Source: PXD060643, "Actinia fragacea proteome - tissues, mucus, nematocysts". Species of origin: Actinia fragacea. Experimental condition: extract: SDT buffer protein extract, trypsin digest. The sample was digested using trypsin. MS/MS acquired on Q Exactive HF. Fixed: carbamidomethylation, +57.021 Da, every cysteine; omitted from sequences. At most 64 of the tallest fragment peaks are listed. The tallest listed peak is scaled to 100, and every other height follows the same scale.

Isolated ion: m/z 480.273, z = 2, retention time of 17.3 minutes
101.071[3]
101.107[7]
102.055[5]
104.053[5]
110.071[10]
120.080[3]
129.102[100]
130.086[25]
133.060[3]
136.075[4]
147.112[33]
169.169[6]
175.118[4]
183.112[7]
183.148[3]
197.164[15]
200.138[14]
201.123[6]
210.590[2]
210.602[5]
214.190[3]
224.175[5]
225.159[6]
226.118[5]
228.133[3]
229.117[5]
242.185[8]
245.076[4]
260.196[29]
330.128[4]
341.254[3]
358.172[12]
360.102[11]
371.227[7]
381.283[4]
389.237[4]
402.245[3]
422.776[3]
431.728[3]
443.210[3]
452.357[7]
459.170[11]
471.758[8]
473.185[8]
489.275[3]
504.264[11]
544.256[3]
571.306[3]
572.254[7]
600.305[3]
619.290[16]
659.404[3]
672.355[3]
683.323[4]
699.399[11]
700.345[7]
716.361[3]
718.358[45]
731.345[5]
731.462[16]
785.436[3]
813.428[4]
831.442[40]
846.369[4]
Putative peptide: KLVDDELK
How sure: 0.99
PTMs: none
Formula: C42H74N10O15
Explained intensity: 68%
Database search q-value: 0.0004
Protein match: Uncharacterized protein LOC116287130 isoform X1 (LOC116287130, A0A6P8HAV6)
Neutral mass: 958.531 Da
Matched peaks: a_1 (101.11) | imm E (102.06) | y_1-H2O (129.10) | y_1-NH3 (130.09) | y_1 (147.11) | a_2 (214.19) | b_2-H2O (224.18) | b_2-NH3 (225.16) | b_2 (242.19) | int. DE (245.08) | y_2 (260.20) | int. VDD (330.13) | b_3 (341.25) | int. DDE (360.10) | y_3-H2O (371.23) | y_3 (389.24) | int. LVDD (443.21) | int. VDDE (459.17) | parent-NH3++ (471.76) | int. DDEL (473.19) | y_4 (504.26) | b_5 (571.31) | y_5 (619.29) | a_6 (672.36) | b_6-NH3 (683.32) | b_6 (700.35) | y_6 (718.36) | a_7 (785.44) | b_7 (813.43) | y_7 (831.44)